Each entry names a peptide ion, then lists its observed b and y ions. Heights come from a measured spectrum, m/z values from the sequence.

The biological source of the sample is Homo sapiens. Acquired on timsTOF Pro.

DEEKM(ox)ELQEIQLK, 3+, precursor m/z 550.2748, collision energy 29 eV
374.119	4	b(3)
501.340	29	y(4)
502.214	43	b(4)
630.382	100	y(5)
631.284	23	b(10)^2+
702.874	29	y(11)^2+
758.441	55	y(6)
778.292	35	b(6)
871.525	22	y(7)

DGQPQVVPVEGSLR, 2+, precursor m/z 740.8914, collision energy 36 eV
375.235	34	y(3)
432.257	56	y(4)
625.294	32	b(6)
660.367	13	y(6)
724.362	38	b(7)
757.420	100	y(7)
856.489	39	y(8)
955.557	32	y(9)
1049.526	5	b(10)
1083.616	30	y(10)
1180.668	22	y(11)

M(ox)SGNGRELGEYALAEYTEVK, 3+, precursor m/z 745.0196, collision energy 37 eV
420.211	99	y(7)^2+
476.753	90	y(8)^2+
641.280	77	b(12)^2+
733.341	32	b(14)^2+
768.377	100	y(6)
839.415	41	y(7)
952.499	71	y(8)
1281.553	59	b(12)
1394.637	30	b(13)

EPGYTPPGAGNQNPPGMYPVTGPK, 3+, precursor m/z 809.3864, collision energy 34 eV
301.187	49	y(3)
402.235	68	y(4)
548.235	47	b(5)
572.297	100	y(11)^2+
598.356	76	y(6)
645.288	50	b(6)
742.341	43	b(7)
761.419	16	y(7)
799.362	35	b(8)
870.399	19	b(9)
892.460	53	y(8)
927.421	98	b(10)
939.962	60	y(19)^2+
949.481	35	y(9)
1046.534	49	y(10)
1143.587	28	y(11)
1169.522	49	b(12)
1257.630	67	y(12)
1283.565	36	b(13)

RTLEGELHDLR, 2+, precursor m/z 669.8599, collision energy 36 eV
288.203	41	y(2)
403.230	100	y(3)
540.289	43	y(4)
653.373	7	y(5)
686.347	25	b(6)
782.416	27	y(6)
799.431	34	b(7)
839.437	16	y(7)
936.490	27	b(8)
1051.517	21	b(9)
1164.601	36	b(10)
1182.611	42	y(10)

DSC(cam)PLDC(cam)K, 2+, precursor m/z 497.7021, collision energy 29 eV
307.143	24	y(2)
363.097	16	b(3)
422.170	67	y(3)
535.254	24	y(4)
632.307	100	y(5)
792.338	28	y(6)
879.370	31	y(7)

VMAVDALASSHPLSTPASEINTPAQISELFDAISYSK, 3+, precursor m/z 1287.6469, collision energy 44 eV
484.240	79	y(4)
587.286	57	b(6)
700.370	27	b(7)
885.451	100	y(16)^2+
1043.541	36	y(9)
1097.046	54	b(22)^2+
1172.583	58	y(10)
1245.121	61	b(25)^2+
1259.615	49	y(11)

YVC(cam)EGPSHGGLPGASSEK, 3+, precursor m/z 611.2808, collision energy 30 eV
338.169	51	y(7)^2+
450.219	33	y(4)
521.257	34	y(5)
552.212	43	b(4)
578.278	14	y(6)
612.304	31	y(13)^2+
640.815	44	y(14)^2+
675.331	75	y(7)
705.336	42	y(15)^2+
735.328	21	b(15)^2+
785.352	100	y(16)^2+
834.886	25	y(17)^2+
902.458	41	y(10)
1039.517	31	y(11)
1126.549	10	y(12)

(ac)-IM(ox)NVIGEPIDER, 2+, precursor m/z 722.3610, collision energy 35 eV
304.162	60	y(2)
629.325	39	y(5)
629.333	100	b(5)
815.389	73	y(7)
815.397	97	b(7)
928.473	83	y(8)
1027.542	44	y(9)
1141.585	70	y(10)

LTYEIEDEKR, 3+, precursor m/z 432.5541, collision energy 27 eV
303.214	27	y(2)
395.209	49	y(6)^2+
432.257	49	y(3)
507.245	25	b(4)
541.262	3	y(8)^2+
547.283	36	y(4)
620.329	28	b(5)
676.326	77	y(5)
789.410	100	y(6)
918.453	39	y(7)
1081.516	27	y(8)